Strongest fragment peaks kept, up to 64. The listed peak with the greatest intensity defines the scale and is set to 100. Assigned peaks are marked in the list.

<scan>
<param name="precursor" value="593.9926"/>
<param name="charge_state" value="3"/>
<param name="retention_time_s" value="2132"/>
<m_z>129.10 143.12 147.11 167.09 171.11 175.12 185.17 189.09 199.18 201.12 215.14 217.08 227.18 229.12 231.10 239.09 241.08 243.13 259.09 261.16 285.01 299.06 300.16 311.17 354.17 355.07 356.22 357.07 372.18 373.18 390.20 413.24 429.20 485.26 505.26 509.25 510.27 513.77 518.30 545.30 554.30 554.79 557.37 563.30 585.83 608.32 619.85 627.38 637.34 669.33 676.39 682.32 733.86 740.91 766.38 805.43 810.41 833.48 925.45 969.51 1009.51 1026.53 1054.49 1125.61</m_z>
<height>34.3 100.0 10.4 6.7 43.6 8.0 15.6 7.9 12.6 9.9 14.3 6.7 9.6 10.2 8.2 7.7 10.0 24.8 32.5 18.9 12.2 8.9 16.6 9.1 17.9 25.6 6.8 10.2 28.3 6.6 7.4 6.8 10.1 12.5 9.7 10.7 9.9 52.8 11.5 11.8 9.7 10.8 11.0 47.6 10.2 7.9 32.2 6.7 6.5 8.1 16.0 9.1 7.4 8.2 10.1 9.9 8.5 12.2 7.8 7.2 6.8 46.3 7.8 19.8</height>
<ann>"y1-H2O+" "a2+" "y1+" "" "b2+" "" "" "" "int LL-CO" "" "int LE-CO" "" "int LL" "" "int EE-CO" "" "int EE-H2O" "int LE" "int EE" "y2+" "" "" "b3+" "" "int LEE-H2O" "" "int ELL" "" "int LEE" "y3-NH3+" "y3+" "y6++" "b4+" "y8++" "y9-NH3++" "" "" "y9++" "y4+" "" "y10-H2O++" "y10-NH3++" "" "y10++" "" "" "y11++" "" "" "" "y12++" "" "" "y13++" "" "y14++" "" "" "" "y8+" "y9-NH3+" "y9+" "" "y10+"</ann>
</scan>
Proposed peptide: GLEELLVGGSH(cam)LKENK
Certainty: 70%
Next best: something else (confidence 30%)
Observed mass: 1778.956 Da

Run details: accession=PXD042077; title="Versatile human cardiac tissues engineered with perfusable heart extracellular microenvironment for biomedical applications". The sample analysed here came from Sus scrofa domesticus. Experimental condition: material: decellularized heart extracellular matrix hydrogel. enzyme=trypsin. How were the spectra acquired? On Q Exactive HF, using HCD.